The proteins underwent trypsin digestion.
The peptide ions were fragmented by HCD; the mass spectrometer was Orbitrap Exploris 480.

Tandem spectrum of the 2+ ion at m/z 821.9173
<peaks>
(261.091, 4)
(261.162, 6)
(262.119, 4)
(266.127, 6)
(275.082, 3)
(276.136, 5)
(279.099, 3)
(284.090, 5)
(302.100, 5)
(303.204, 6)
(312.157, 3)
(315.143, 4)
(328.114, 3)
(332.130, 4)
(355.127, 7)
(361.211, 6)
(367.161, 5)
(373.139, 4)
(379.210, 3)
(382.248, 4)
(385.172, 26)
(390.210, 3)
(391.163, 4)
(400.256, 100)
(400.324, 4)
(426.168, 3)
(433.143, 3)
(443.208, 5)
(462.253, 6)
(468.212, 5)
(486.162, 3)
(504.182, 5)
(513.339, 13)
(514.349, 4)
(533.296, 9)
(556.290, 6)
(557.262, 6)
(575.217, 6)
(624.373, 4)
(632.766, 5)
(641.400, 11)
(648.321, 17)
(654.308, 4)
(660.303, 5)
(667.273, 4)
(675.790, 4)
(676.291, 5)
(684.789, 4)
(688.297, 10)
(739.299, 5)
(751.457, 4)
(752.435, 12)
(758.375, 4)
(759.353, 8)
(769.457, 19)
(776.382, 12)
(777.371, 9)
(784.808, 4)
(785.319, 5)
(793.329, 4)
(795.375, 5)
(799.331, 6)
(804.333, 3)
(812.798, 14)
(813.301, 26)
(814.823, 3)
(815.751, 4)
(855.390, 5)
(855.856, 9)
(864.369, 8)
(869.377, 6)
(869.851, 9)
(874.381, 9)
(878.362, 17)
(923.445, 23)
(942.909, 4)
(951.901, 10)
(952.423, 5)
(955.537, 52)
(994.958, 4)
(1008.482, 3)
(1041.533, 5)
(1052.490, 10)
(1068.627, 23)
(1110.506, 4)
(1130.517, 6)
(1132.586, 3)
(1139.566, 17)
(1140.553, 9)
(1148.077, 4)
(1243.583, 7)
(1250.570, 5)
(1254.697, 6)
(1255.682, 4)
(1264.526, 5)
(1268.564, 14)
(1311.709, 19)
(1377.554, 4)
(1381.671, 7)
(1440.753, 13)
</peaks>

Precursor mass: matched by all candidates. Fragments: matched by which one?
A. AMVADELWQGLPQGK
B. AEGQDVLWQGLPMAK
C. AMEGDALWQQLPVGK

C fits best. Series b and y, matched ions: 1 for A, 0 for B and 16 for C.

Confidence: near certain
Fragment matches: 303.204 is y3 +VGK; 400.256 is y4 +P; 513.339 is y5 +L; 641.400 is y6 +Q; 769.457 is y7 +Q; 955.537 is y8 +W; 1068.627 is y9 +L; 1254.697 is y11 +DA; 1311.709 is y12 +G; 1440.753 is y13 +E; 332.130 is b3 +AME; 504.182 is b5 +GD; 575.217 is b6 +A; 688.297 is b7 +L; 874.381 is b8 +W; 1243.583 is b11 +QQL; 382.248 is y4-H2O; 624.373 is y6-NH3; 752.435 is y7-NH3; 486.162 is b5-H2O; 660.303 is a7; 284.090 is internal-EGD-H2O; 302.100 is internal-EGD; 373.139 is internal-EGDA; 433.143 is internal-MEGD; 443.208 is internal-WQQ; 556.290 is internal-LWQQ